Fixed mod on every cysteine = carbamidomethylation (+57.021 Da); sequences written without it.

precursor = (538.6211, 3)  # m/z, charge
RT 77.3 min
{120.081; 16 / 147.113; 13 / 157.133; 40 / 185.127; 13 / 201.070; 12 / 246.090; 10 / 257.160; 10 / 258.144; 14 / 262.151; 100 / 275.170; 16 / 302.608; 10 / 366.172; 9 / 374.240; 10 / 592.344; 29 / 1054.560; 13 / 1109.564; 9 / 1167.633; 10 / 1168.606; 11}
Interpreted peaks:
147.113 y(1) +K
275.170 y(2) +Q
374.240 y(3) +V
592.344 y(5) +AF
246.090 b(2) +MN
257.160 y(2)-H2O
258.144 y(2)-NH3
120.081 imm F
Assignment: MNLDHLQAVAFVQK (confidence 90%)
Modified residues: none; Elemental formula: C72H116N20O20S; Mass error: +1.2 ppm; Intensity explained: 34%; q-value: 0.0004; Residues the ladder does not order: M1-N2, L3-V9, A10-F11

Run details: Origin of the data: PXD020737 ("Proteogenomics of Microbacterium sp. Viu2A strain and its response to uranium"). This one is from Microbacterium sp. Conditions of this sample: strain: Viu2A. Digestion of the proteins employed trypsin. Instrument = Q Exactive HF.